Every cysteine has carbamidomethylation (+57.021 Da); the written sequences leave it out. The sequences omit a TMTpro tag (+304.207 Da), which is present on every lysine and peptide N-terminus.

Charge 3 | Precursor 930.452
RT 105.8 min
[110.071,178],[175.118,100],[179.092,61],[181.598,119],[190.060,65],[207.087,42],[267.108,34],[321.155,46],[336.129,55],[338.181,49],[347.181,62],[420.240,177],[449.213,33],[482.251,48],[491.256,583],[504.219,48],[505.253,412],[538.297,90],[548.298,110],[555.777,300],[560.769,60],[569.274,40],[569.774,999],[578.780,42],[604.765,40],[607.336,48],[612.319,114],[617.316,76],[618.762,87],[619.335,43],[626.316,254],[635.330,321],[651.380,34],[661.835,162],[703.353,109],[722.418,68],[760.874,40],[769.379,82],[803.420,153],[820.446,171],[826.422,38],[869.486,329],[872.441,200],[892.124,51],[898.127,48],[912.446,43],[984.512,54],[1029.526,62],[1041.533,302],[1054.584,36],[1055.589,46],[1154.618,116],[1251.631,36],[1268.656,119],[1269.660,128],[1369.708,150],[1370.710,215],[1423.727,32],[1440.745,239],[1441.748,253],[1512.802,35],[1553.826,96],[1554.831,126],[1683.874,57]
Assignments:
m/z 110.071: imm. H
m/z 175.118: y1
m/z 267.108: HE internal
m/z 321.155: y2-NH3
m/z 338.181: y2
m/z 420.240: b1
m/z 505.253: b7-H3PO4++
m/z 538.297: y4
m/z 548.298: b2
m/z 569.774: b8-H3PO4++
m/z 607.336: a3
m/z 617.316: b3-H2O
m/z 618.762: b8++
m/z 626.316: b9-H3PO4++
m/z 635.330: b3
m/z 651.380: y5
m/z 661.835: b10-H3PO4++
m/z 722.418: y6
m/z 769.379: b12-H3PO4++
m/z 803.420: b5
m/z 869.486: y7
m/z 872.441: b6-H3PO4
m/z 984.512: y8
m/z 1041.533: y9
m/z 1154.618: y10
m/z 1251.631: b9-H3PO4
m/z 1268.656: y11
m/z 1269.660: y11 iso1
m/z 1369.708: y12
m/z 1370.710: y12 iso1
m/z 1440.745: y13
m/z 1441.748: y13 iso1
m/z 1553.826: y14
m/z 1554.831: y14 iso1
Best hit: DQSPAS[Phospho]HEIATNLGDFAISLYR, probability 0.99
PTMs: phosphorylation on S6; Chemical formula: C113[13C]7H187N30[15N]2O42P; Theoretical neutral mass: 2788.3394 Da; Explained intensity: 70%; Order taken from the database: P4-A5, S6-E8, S19-L20

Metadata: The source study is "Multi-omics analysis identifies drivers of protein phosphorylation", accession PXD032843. Source organism: Mus musculus. Urea lysis, reduction/alkylation, Lys-C/trypsin digestion, TMT16plex (heart, kidney) or TMT11plex (liver) labelling with pooled reference channel, Fe-NTA phosphopeptide enrichment; nanoLC on Orbitrap Eclipse/Lumos, SPS-MS3, FAIMS. Sample details: strain: Collaborative Cross strains (mixed in multiplex); material: heart; treatment: fasted 6 hours; extract: Fe-NTA phosphopeptide enrichment; multiplexed samples: male and female mice of 58 Collaborative Cross strains plus pooled reference. Peptides were produced with trypsin as the protease. Which fragmentation method? HCD.